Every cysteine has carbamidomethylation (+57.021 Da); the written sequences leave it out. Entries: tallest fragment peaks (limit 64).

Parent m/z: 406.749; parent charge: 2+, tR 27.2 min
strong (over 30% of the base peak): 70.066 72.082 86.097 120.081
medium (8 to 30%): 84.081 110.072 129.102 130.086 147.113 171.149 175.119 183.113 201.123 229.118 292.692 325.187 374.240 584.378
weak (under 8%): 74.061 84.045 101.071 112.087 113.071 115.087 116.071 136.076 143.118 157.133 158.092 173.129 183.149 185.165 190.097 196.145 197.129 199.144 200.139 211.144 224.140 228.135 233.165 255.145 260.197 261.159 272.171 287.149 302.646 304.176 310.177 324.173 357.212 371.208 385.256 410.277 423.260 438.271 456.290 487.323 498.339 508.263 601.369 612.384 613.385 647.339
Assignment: LDPLNIK
Confidence: very high
Alternative assignments: nothing close
PTMs: none
Chemical formula: C37H65N9O11
Bond coverage: 5 of 6
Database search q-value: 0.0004
Protein: 2-oxoglutarate dehydrogenase, mitochondrial (EmuJ_000429700, A0A068XXW5)
Protein's organism: Echinococcus multilocularis
Residues the ladder does not order: L1-D2
Identified fragments: 147.113 -> y1, 260.197 -> y2, 374.240 -> y3, 487.323 -> y4, 584.378 -> y5, 292.692 -> y5++, 229.118 -> b2, 129.102 -> y1-H2O, 130.086 -> y1-NH3, 357.212 -> y3-NH3, 201.123 -> a2, 183.149 -> int(PL-CO), 200.139 -> int(LN-CO), 211.144 -> int(PL), 228.135 -> int(LN), 325.187 -> int(PLN), 438.271 -> int(PLNI), 70.066 -> Imm-P, 84.081 -> Imm-K-NH3, 86.097 -> Imm-L/I

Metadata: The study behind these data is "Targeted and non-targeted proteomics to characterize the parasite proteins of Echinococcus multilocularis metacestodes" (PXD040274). Species of origin: Echinococcus multilocularis. The sample: material: metacestode vesicle tissue; method: nanoLC C18, Q Exactive, data-dependent label-free. The protease here was trypsin. The technique used to fragment the peptides was HCD.